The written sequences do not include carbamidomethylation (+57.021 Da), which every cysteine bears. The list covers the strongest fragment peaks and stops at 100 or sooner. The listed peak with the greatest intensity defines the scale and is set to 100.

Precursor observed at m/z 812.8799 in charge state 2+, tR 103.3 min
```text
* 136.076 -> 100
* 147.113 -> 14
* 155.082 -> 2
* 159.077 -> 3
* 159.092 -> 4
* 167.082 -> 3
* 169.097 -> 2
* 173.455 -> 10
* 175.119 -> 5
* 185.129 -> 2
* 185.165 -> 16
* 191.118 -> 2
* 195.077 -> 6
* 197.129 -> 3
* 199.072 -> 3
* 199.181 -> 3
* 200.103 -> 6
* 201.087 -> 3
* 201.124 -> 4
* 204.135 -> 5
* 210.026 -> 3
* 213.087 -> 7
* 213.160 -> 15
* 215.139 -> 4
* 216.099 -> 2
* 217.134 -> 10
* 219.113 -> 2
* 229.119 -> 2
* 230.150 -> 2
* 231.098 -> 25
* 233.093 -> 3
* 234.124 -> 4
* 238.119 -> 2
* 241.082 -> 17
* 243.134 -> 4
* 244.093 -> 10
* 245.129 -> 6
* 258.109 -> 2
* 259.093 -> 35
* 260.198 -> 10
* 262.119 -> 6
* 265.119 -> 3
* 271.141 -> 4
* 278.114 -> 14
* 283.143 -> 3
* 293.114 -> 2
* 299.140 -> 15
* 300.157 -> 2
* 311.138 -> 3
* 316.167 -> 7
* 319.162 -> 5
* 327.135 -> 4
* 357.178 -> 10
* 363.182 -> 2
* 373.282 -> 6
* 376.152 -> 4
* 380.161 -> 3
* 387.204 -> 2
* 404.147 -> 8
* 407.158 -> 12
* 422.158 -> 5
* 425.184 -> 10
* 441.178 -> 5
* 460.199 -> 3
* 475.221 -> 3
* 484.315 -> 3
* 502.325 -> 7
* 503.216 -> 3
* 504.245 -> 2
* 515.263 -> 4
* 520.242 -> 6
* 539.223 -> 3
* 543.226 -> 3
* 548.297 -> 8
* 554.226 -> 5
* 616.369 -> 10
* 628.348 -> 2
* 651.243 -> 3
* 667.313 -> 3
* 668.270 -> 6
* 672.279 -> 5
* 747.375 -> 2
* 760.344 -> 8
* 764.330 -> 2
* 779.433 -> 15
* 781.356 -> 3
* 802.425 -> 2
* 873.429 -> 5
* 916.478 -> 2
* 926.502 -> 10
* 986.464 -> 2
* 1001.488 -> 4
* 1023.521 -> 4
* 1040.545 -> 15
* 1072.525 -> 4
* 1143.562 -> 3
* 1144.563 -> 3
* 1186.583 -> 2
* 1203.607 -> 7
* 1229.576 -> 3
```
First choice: EEYYNFYNELIK [99%]
PTMs: none | Matched intensity: 62% | Backbone bonds with an ion: 10 of 11 | From protein: Methylenetetrahydrofolate--tRNA-(uracil-5-)-methyltransferase TrmFO (trmFO, Q8REM9) | Organism: Fusobacterium nucleatum | Measured neutral mass: 1623.745 Da
Peak annotations: 136.076 = imm(Y), 147.113 = y1, 215.139 = internal EL-CO, 216.099 = internal NE-CO, 231.098 = a2, 234.124 = internal NF-CO, 241.082 = b2-H2O, 243.134 = internal EL, 244.093 = internal NE, 259.093 = b2, 260.198 = y2, 262.119 = internal NF, 265.119 = internal EY-CO, 278.114 = internal YN, 283.143 = internal FY-CO, 293.114 = internal EY, 299.140 = internal YY-CO, 311.138 = internal FY, 327.135 = internal YY, 357.178 = internal NEL, 373.282 = y3, 404.147 = b3-H2O, 407.158 = internal YNE, 422.158 = b3, 425.184 = internal YNF, 441.178 = internal YYN, 484.315 = y4-H2O, 502.325 = y4, 520.242 = internal YNEL, 539.223 = internal NFYN, 554.226 = internal FYNE, 616.369 = y5, 779.433 = y6, 926.502 = y7, 1023.521 = y8-NH3, 1040.545 = y8, 1186.583 = y9-NH3, 1203.607 = y9

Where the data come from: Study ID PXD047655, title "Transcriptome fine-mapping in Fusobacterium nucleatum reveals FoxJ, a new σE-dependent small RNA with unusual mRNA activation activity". Sample: Fusobacterium nucleatum subsp. nucleatum ATCC 23726. The sample was digested using trypsin. Acquisition: HCD on Orbitrap Fusion.